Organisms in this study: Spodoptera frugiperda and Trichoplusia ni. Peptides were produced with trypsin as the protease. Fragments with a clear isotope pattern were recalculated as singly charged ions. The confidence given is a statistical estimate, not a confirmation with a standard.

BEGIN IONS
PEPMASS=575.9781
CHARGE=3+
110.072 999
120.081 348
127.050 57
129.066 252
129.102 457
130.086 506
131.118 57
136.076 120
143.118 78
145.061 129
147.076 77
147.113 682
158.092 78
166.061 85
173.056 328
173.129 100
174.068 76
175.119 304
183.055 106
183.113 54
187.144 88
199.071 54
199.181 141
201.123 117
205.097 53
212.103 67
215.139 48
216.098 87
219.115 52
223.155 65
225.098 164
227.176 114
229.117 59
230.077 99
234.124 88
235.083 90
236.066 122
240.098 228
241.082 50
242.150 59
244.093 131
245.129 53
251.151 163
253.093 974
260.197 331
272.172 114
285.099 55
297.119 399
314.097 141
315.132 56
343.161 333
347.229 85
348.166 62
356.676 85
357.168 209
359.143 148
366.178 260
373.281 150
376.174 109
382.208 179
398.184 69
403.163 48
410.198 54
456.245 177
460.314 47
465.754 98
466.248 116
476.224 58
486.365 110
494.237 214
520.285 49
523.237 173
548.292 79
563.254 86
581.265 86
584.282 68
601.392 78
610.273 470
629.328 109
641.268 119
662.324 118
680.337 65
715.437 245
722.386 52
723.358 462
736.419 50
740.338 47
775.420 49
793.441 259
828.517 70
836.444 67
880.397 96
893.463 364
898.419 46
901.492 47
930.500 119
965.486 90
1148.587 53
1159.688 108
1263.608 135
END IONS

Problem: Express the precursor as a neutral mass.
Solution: The neutral mass is 1724.912 Da, from (m/z − 1.00728) × 3.

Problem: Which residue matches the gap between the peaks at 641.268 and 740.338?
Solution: Gap 99.070: valine (V), residue mass 99.068.

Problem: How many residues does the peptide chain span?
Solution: A total of 16 residues.

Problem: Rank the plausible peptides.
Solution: DGALHM[+15.9949]VGTLNDILIK
P(correct): 99%

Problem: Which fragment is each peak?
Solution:
| m/z | ion |
|---|---|
| 110.072 | imm H |
| 129.102 | y1-H2O |
| 130.086 | y1-NH3 |
| 145.061 | a2 |
| 147.113 | y1 |
| 173.056 | b2 |
| 187.144 | y3^2 |
| 216.098 | a3 |
| 242.150 | GAL internal |
| 244.093 | b3 |
| 260.197 | y2 |
| 343.161 | LND internal |
| 373.281 | y3 |
| 398.184 | LHM[+15.9949] internal |
| 456.245 | LNDI internal |
| 476.224 | b5-H2O |
| 486.365 | y4 |
| 494.237 | b5 |
| 601.392 | y5 |
| 641.268 | b6 |
| 715.437 | y6 |
| 740.338 | b7 |
| 828.517 | y7 |
| 880.397 | b9-H2O |

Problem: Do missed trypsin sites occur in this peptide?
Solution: The peptide contains none.

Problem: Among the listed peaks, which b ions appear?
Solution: b2, b3, b5, b6 and b7.